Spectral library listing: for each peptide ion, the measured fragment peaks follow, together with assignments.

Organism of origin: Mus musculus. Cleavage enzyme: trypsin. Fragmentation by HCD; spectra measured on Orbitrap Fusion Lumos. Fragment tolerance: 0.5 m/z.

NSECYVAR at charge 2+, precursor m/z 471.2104
129.0 (rel. int. 349) / 130.1 (rel. int. 102) / 136.0 (rel. int. 182) imm. Y / 138.1 (rel. int. 97) / 147.1 (rel. int. 184)
155.1 (rel. int. 77) / 156.1 (rel. int. 120) / 157.0 (rel. int. 180) / 158.1 (rel. int. 99) / 167.1 (rel. int. 91)
173.0 (rel. int. 204) / 174.0 (rel. int. 174) / 175.0 (rel. int. 385) y1 / 181.1 (rel. int. 134) / 183.1 (rel. int. 97)
185.1 (rel. int. 111) b2-NH3 / 187.1 (rel. int. 93) / 197.1 (rel. int. 162) / 199.1 (rel. int. 137) / 200.2 (rel. int. 77)
201.2 (rel. int. 164) / 202.1 (rel. int. 110) b2 / 213.1 (rel. int. 80) / 217.2 (rel. int. 107) / 223.0 (rel. int. 108)
226.1 (rel. int. 221) / 227.1 (rel. int. 202) / 228.0 (rel. int. 100) / 229.1 (rel. int. 88) / 234.2 (rel. int. 186)
235.1 (rel. int. 225) / 239.0 (rel. int. 106) / 245.1 (rel. int. 75) / 246.1 (rel. int. 181) y2 / 251.2 (rel. int. 141)
254.3 (rel. int. 94) / 255.1 (rel. int. 78) / 257.2 (rel. int. 74) / 267.1 (rel. int. 106) / 284.1 (rel. int. 151)
299.0 (rel. int. 122) / 301.2 (rel. int. 76) / 311.2 (rel. int. 77) / 314.3 (rel. int. 85) / 325.2 (rel. int. 102)
330.1 (rel. int. 81) / 332.0 (rel. int. 93) / 340.0 (rel. int. 145) / 341.2 (rel. int. 77) / 342.4 (rel. int. 94)
345.2 (rel. int. 182) y3 / 346.1 (rel. int. 85) / 350.5 (rel. int. 95) / 356.1 (rel. int. 83) / 366.5 (rel. int. 100)
372.2 (rel. int. 81) / 373.3 (rel. int. 74) / 379.2 (rel. int. 75) / 384.3 (rel. int. 161) / 396.1 (rel. int. 77)
400.2 (rel. int. 73) / 403.1 (rel. int. 207) / 411.4 (rel. int. 101) / 431.2 (rel. int. 97) / 436.4 (rel. int. 82)
439.8 (rel. int. 130) / 442.1 (rel. int. 72) / 443.2 (rel. int. 124) / 444.5 (rel. int. 78) / 445.3 (rel. int. 84)
449.1 (rel. int. 186) / 453.5 (rel. int. 307) / 454.3 (rel. int. 159) / 462.6 (rel. int. 916) precursor-H2O²⁺ / 480.5 (rel. int. 79)
488.4 (rel. int. 136) / 508.3 (rel. int. 212) y4 / 509.2 (rel. int. 76) y4 iso1 / 569.3 (rel. int. 138) / 593.4 (rel. int. 335)
596.2 (rel. int. 82) / 611.3 (rel. int. 567) y5 / 612.3 (rel. int. 198) y5 iso1 / 670.4 (rel. int. 96) / 691.4 (rel. int. 130)
695.4 (rel. int. 127) / 708.4 (rel. int. 393) / 715.5 (rel. int. 178) / 716.5 (rel. int. 149) / 732.4 (rel. int. 78)
740.4 (rel. int. 251) y6 / 741.3 (rel. int. 92) y6 iso1 / 750.5 (rel. int. 84) / 803.5 (rel. int. 96) / 805.4 (rel. int. 999)
827.4 (rel. int. 162) y7 / 837.4 (rel. int. 170) / 838.4 (rel. int. 88) / 896.5 (rel. int. 110) / 897.6 (rel. int. 73)
Match probability: 99%

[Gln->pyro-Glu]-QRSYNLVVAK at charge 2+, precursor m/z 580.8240
129.1 (rel. int. 379) y1-H2O / 130.1 (rel. int. 270) / 133.0 (rel. int. 79) / 136.1 (rel. int. 56) imm. Y / 143.1 (rel. int. 60)
147.1 (rel. int. 496) y1 / 159.0 (rel. int. 184) / 171.0 (rel. int. 70) / 175.1 (rel. int. 109) / 185.0 (rel. int. 57)
187.1 (rel. int. 147) / 199.1 (rel. int. 62) / 200.1 (rel. int. 150) y2-H2O / 201.1 (rel. int. 111) / 216.1 (rel. int. 50)
218.1 (rel. int. 707) y2 / 219.2 (rel. int. 60) / 226.2 (rel. int. 68) / 227.1 (rel. int. 91) / 229.1 (rel. int. 62)
244.1 (rel. int. 182) / 245.0 (rel. int. 53) / 262.2 (rel. int. 84) / 268.1 (rel. int. 119) b2 / 272.0 (rel. int. 54)
274.1 (rel. int. 142) / 286.1 (rel. int. 44) / 294.2 (rel. int. 59) / 295.0 (rel. int. 44) / 298.3 (rel. int. 56)
302.5 (rel. int. 47) / 317.0 (rel. int. 476) / 328.0 (rel. int. 54) / 330.3 (rel. int. 43) / 334.1 (rel. int. 56)
350.5 (rel. int. 58) / 356.1 (rel. int. 66) / 357.1 (rel. int. 53) / 359.3 (rel. int. 129) / 373.3 (rel. int. 423) b6²⁺
374.2 (rel. int. 57) / 375.3 (rel. int. 65) / 400.3 (rel. int. 45) / 408.6 (rel. int. 61) / 414.3 (rel. int. 64)
416.2 (rel. int. 76) y4 / 422.9 (rel. int. 231) b7²⁺ / 444.3 (rel. int. 47) / 450.4 (rel. int. 46) / 455.3 (rel. int. 53)
461.2 (rel. int. 69) / 472.3 (rel. int. 51) / 473.2 (rel. int. 71) / 486.3 (rel. int. 53) / 490.3 (rel. int. 96) a4
514.5 (rel. int. 43) / 562.3 (rel. int. 64) / 563.4 (rel. int. 96) / 571.6 (rel. int. 73) / 572.4 (rel. int. 60)
574.4 (rel. int. 136) / 575.4 (rel. int. 103) / 576.3 (rel. int. 73) / 589.4 (rel. int. 150) / 615.3 (rel. int. 57) b5-NH3
632.3 (rel. int. 343) b5 / 633.4 (rel. int. 97) b5 iso1 / 643.4 (rel. int. 48) y6 / 687.4 (rel. int. 136) / 688.5 (rel. int. 196)
689.5 (rel. int. 65) / 702.5 (rel. int. 91) / 717.5 (rel. int. 179) / 718.4 (rel. int. 58) / 728.3 (rel. int. 73) b6-NH3
745.4 (rel. int. 741) b6 / 746.5 (rel. int. 291) b6 iso1 / 786.6 (rel. int. 74) / 787.5 (rel. int. 126) / 788.5 (rel. int. 74)
816.5 (rel. int. 291) a7 / 817.5 (rel. int. 114) / 827.4 (rel. int. 56) b7-NH3 / 828.4 (rel. int. 44) / 844.4 (rel. int. 999) b7
845.4 (rel. int. 366) b7 iso1 / 915.6 (rel. int. 385) / 916.6 (rel. int. 284) / 917.5 (rel. int. 133) / 943.6 (rel. int. 532) b8
944.5 (rel. int. 252) b8 iso1 / 974.6 (rel. int. 142) / 975.7 (rel. int. 59) / 986.6 (rel. int. 161) a9 / 987.6 (rel. int. 77)
1014.6 (rel. int. 251) b9 / 1015.6 (rel. int. 149) b9 iso1 / 1032.6 (rel. int. 108) y9-NH3 / 1061.5 (rel. int. 184) / 1062.5 (rel. int. 99)
Match probability: 99%